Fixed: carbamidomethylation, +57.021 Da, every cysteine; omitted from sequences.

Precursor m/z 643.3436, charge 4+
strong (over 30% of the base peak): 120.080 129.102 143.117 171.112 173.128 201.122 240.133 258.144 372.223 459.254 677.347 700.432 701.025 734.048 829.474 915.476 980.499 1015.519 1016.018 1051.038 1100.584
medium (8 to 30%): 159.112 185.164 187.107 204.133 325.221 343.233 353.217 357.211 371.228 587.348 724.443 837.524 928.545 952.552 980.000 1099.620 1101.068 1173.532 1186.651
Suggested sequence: LGSLVAAEWRPEEGFVELKSPAGK, probability 99%
Modified residues: none
Molecular formula: C117H184N30O35
Precursor error: -3.4 ppm
Share of listed intensity explained: 84%
Backbone bonds with an ion: 14 of 23
Species: Homo sapiens
Neutral mass: 2569.345 Da
Order not shown by the fragments: L1-G2, W9-F15, P21-A22, G23-K24
Annotation: 204.133 (y2 +GK), 372.223 (y4 +PA), 459.254 (y5 +S), 587.348 (y6 +K), 700.432 (y7 +L), 829.474 (y8 +E), 928.545 (y9 +V), 915.476 (y16 2+), 980.000 (y17 2+ +E), 1015.519 (y18 2+ +A), 677.347 (y18 3+), 1051.038 (y19 2+ +A), 701.025 (y19 3+), 734.048 (y20 3+ +V), 171.112 (b2 +LG), 258.144 (b3 +S), 371.228 (b4 +L), 129.102 (y1-H2O), 187.107 (y2-NH3), 240.133 (b3-H2O), 353.217 (b4-H2O), 143.117 (a2), 343.233 (a4), 173.128 (internal SL-CO), 201.122 (internal SL), 357.211 (internal GSLV), 120.080 (imm. F), 980.499 (y17 2+ isotope), 1016.018 (y18 2+ isotope)

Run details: Sample from Homo sapiens. The sample: extract: whole proteome; method: triplex SILAC (light/medium/heavy), basic reversed-phase fractionation, Q Exactive; silac mix: light lenalidomide 1 uM, medium lenalidomide 10 uM, heavy DMSO; fraction: 17. For digestion, trypsin was used. Fragment ions were generated by HCD.